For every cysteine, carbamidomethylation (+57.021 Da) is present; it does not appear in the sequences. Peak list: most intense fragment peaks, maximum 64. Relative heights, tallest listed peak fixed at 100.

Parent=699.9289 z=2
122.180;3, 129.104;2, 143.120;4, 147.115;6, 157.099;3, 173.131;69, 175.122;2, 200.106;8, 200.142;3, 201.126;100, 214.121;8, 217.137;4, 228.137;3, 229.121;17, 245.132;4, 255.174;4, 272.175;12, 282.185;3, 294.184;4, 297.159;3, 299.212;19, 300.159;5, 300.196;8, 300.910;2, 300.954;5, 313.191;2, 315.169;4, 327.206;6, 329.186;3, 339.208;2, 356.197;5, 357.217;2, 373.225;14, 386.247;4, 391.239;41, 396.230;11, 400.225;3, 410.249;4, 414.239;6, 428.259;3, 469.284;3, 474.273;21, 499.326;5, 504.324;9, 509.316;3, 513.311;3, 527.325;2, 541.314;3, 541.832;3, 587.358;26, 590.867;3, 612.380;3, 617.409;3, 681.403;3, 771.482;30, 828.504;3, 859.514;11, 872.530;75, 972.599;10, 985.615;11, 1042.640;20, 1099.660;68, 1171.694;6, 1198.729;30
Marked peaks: internal VG-CO = 129.104; internal VG = 157.099; a2 = 173.131; y1 = 175.122; b2 = 201.126; internal VGG = 214.121; internal GGI = 228.137; y2 = 272.175; b3-H2O = 282.185; internal TTP = 300.159; b3 = 300.196; internal IVGG = 327.206; internal GGIT = 329.186; b4-H2O = 339.208; y3-NH3 = 356.197; b4 = 357.217; y3 = 373.225; y7^2+ = 386.247; b5-H2O = 396.230; b5 = 414.239; y8-NH3^2+ = 428.259; y4 = 474.273; a6 = 499.326; b6-H2O = 509.316; y10-NH3^2+ = 513.311; b6 = 527.325; y5 = 587.358; y12-H2O^2+ = 590.867; b8-H2O = 681.403; y7 = 771.482; y8 = 872.530; y9 = 985.615; y10 = 1042.640; y11 = 1099.660; y12 = 1198.729
Call: SIVGGITALLTTPR
Estimated probability: 0.99
PTMs: none
Molecular formula: C62H111N17O19
Error: +13.6 ppm
Intensity explained: 75%
From protein: YtxH domain-containing protein (RAK27_15610, A0AAW9K8E8)
Taxon: Carnobacterium maltaromaticum
Observed mass: 1397.843 Da

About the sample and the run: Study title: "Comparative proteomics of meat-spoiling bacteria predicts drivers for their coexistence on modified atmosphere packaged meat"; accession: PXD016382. Sample conditions: material: bacterial cells; medium: meat simulation medium; time: exponential growth phase. Digest: trypsin. Precursors were fragmented using HCD; instrument: Q Exactive HF-X.